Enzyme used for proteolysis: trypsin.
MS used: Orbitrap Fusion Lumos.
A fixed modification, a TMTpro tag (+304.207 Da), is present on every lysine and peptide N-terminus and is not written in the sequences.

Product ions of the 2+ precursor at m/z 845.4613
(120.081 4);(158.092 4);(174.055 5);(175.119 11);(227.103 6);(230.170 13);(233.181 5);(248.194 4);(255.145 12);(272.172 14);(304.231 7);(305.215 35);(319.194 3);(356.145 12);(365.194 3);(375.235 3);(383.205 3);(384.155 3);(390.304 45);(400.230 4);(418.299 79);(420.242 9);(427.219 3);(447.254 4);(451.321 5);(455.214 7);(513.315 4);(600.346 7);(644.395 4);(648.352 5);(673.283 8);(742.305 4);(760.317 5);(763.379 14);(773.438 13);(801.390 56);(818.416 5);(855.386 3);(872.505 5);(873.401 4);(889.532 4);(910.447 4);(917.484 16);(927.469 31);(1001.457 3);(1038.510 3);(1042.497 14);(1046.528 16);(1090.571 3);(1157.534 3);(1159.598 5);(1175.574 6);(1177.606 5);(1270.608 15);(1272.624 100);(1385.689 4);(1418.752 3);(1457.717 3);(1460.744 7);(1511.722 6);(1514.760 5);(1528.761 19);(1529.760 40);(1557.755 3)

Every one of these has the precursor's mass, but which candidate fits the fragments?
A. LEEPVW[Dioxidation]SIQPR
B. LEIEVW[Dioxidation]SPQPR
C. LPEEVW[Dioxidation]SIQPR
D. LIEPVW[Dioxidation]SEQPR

C, namely LPEEVW[Dioxidation]SIQPR. The counts of b and y ions that match are 14 for A, 6 for B, 17 for C and 6 for D.

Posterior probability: 0.90
Interpreted peaks: y1 = 175.119, y2 = 272.172, y3 = 400.230, y4 = 513.315, y5 = 600.346, y6 = 818.416, y7 = 917.484, y8 = 1046.528, y9 = 1175.574, y10 = 1272.624, b1 = 418.299, b3 = 644.395, b4 = 773.438, b5 = 872.505, b6 = 1090.571, b7 = 1177.606, b9 = 1418.752, y1-NH3 = 158.092, y2-NH3 = 255.145, y3-NH3 = 383.205, y6-NH3 = 801.390, b7-H2O = 1159.598, a1 = 390.304, internal-PE = 227.103, internal-PEE = 356.145, internal-PEEV = 455.214, internal-PEEVW[Dioxidation] = 673.283, internal-PEEVW[Dioxidation]S = 760.317, cleaved tag = 305.215